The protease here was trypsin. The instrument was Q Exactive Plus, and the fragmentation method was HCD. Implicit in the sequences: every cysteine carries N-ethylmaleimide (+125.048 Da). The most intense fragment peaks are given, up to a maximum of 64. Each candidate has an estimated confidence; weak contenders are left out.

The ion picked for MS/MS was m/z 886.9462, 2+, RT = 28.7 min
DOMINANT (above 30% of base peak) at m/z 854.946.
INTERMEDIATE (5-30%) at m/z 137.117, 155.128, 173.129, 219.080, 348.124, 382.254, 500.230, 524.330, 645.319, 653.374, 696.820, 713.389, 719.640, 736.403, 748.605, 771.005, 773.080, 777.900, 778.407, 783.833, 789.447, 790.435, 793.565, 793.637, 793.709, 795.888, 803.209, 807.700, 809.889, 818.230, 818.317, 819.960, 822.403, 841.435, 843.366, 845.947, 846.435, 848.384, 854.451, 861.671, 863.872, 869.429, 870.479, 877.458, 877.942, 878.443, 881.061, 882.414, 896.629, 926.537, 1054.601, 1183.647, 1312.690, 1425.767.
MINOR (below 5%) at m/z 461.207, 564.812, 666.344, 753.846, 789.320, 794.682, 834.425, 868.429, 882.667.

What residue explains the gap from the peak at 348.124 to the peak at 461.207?
Measured gap 113.083 versus residue mass 113.084: a match to leucine or isoleucine (L/I).

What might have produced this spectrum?
M(+15.99)AELEEQK(+8.01)HEAANLK(+8.01)
ID confidence: 0.99

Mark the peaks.
ion	m/z
y1	155.128
y3	382.254
y5	524.330
y6	653.374
y7	790.435
y8	926.537
y9	1054.601
y10	1183.647
y11	1312.690
y12	1425.767
y12++	713.389
b2	219.080
b3	348.124
b4	461.207
b14++	809.889
y1-H2O	137.117
p-CH4SO++	854.946
p-H2O++	877.942
p-NH3++	878.443

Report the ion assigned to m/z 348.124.
The ion b3 accounts for m/z 348.124: the first 3 residues (MAE), charge 1+.

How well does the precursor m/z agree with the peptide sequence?
Theory gives m/z 886.9446; the error is then +1.9 ppm.